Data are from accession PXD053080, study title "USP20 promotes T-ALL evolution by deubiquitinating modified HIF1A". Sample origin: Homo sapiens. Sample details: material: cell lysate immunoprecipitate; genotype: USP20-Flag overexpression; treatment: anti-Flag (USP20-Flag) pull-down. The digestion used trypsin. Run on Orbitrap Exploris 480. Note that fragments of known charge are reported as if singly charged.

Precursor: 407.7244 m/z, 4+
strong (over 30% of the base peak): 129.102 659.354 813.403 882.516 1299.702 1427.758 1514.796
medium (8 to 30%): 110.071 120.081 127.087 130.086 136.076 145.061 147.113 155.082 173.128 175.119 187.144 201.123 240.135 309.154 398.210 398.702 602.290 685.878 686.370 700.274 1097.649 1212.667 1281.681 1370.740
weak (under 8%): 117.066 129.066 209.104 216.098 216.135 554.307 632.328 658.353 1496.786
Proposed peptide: ISGASN[Deamidated]SKPNRPSLAK (very strong)
Monoisotopic mass: 1626.8689 Da | Mass error: -0.3 ppm | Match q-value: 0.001 | Protein: E3 ubiquitin-protein ligase HERC2 (HERC2, O95714) | Protein positions: 3367-3382 | Species: Homo sapiens | Neutral mass: 1626.868 Da | Order taken from the database: S7-K8, P9-A15
Peak labels: 117.066: internal SG-CO, 129.066: internal GA, 129.102: y1-H2O, 130.086: y1-NH3, 145.061: internal SG, 147.113: y1, 173.128: a2, 201.123: b2, 216.098: internal SGA, 216.135: internal SK, 240.135: b3-H2O, 685.878: y13(2+), 882.516: y8, 1097.649: y10, 1212.667: y11, 1281.681: y12-H2O, 1299.702: y12, 1370.740: y13, 1427.758: y14, 1496.786: y15-H2O, 1514.796: y15